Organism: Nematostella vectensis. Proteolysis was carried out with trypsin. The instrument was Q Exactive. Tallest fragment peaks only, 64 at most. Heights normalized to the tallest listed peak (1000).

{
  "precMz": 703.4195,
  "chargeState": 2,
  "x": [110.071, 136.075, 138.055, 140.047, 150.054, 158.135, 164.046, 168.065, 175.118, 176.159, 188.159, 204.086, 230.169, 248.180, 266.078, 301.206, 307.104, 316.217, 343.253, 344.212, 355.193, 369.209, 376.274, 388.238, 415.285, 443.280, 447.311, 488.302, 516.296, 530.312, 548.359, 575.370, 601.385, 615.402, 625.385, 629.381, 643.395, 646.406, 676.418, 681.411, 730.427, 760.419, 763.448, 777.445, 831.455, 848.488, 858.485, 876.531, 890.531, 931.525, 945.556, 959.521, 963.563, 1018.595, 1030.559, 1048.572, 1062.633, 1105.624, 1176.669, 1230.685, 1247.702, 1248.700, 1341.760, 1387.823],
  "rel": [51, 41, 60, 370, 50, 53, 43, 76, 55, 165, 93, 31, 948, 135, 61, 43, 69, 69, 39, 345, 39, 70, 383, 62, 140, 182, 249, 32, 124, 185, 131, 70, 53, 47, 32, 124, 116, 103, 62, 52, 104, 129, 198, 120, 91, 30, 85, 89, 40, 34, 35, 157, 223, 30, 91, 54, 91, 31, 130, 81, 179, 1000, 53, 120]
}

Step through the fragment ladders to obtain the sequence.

Converting the precursor at m/z 703.4195 (2+) to neutral mass gives 1404.824 Da.

y series, C-terminal residue first, counted from water plus a proton (19.018):
y1 376.274: +357.256 = K(+229.16)
y2 447.311: +71.037 = A
y3 548.359: +101.048 = T
y4 676.418: +128.059 = Q
y5 763.448: +87.030 = S
y6 876.531: +113.083 = L/I
y7 963.563: +87.032 = S
y8 1062.633: +99.070 = V
Whole peptide (MH+) minus the last y ion: 343.20 = N with the terminal +229.16

b series, N-terminal residue first, counted from a proton (1.007):
b1 344.212: +343.205 = N with the terminal +229.16
b2 443.280: +99.068 = V
b3 530.312: +87.032 = S
b4 643.395: +113.083 = L/I
b5 730.427: +87.032 = S
b6 858.485: +128.058 = Q
Taking water and the last b ion from MH+ leaves 529.34 = an unassigned stretch

For the matched peptide, (+229.16)-NVSLSQTAK(+229.16), the calculated mass is 1404.834 Da. The steps do not tell L from I, so the letters chosen there are not shown by the ladders.

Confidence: 90%
Labelled peaks:
376.274 → y1
447.311 → y2
548.359 → y3
676.418 → y4
763.448 → y5
876.531 → y6
963.563 → y7
1062.633 → y8
344.212 → b1
443.280 → b2
530.312 → b3
643.395 → b4
730.427 → b5
858.485 → b6
945.556 → y7-H2O
625.385 → b4-H2O
316.217 → a1
415.285 → a2
615.402 → a4
230.169 → cleaved tag